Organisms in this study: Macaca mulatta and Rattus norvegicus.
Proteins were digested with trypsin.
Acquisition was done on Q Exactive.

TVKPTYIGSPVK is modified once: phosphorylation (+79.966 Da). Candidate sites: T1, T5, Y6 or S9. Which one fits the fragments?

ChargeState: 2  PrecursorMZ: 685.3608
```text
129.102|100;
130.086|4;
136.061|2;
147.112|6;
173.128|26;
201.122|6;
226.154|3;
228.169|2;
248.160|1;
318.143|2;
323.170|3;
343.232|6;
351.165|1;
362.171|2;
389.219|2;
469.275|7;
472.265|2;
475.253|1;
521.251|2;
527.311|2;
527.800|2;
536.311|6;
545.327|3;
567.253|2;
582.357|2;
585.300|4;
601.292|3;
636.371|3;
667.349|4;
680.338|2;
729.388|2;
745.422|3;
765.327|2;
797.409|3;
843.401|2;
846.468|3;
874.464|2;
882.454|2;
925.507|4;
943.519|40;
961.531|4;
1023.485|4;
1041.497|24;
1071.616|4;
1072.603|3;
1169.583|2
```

Checked against y5 at 567.253 and y6 at 680.338: S9 fits, no fit for Y6. S9, not T5, is consistent with y5 at 567.253, y6 at 680.338 and y7 at 843.401. There is a fit between b2 at 201.122, y10++ at 585.300 and y9 at 1041.497 and S9, and none between b2 at 201.122, y10++ at 585.300 and y9 at 1041.497 and T1. Position of the modification: S9. Written out: TVKPTYIGS[+79.9663]PVK.

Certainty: firm, 99%
Peak identities: 147.112 is y1 | 343.232 is y3 | 567.253 is y5 | 680.338 is y6 | 843.401 is y7 | 1041.497 is y9 | 521.251 is y9++ | 1169.583 is y10 | 585.300 is y10++ | 201.122 is b2 | 527.311 is b5 | 129.102 is y1-H2O | 130.086 is y1-NH3 | 228.169 is y2-H2O | 469.275 is y5-H3PO4 | 582.357 is y6-H3PO4 | 745.422 is y7-H3PO4 | 846.468 is y8-H3PO4 | 943.519 is y9-H3PO4 | 1023.485 is y9-H2O | 472.265 is y9-H3PO4++ | 1071.616 is y10-H3PO4 | 536.311 is y10-H3PO4++ | 173.128 is a2 | 636.371 is precursor-H3PO4++ | 226.154 is int. KP | 362.171 is int. PTY | 475.253 is int. PTYI